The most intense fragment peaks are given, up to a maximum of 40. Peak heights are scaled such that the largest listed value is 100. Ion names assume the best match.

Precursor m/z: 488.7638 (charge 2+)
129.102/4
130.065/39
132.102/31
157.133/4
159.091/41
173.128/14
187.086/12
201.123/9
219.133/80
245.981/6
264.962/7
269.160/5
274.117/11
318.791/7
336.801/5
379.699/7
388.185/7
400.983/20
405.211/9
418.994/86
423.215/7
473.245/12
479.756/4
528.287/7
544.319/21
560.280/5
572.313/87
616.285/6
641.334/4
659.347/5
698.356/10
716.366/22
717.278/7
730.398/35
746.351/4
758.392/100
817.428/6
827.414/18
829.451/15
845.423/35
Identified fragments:
758.392 → b7
572.313 → b6
219.133 → y2
159.091 → imm. W
730.398 → a7
845.423 → b8
132.102 → y1
544.319 → a6
827.414 → b8-H2O
473.245 → b5
274.117 → internal-WS
405.211 → y3
201.123 → y2-H2O
379.699 → b7++
423.215 → b8++
817.428 → a8
479.756 → precursor-H2O++
Ranking:
1. GRSATVWSL: 99%
Mods: none
Formula: C43H69N13O13
Mass error: -0.7 ppm
Share of listed intensity explained: 63%
Bonds covered: 4 of 8
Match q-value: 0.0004
Protein: Serine/threonine-protein kinase pim-3 (PIM3, Q86V86)
Order not shown by the fragments: G1-T5

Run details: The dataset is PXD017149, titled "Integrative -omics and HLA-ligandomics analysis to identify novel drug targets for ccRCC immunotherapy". The biological source of the sample is Homo sapiens. The workflow contained no protease digestion step. Spectra were acquired by HCD fragmentation; the instrument was LTQ Orbitrap.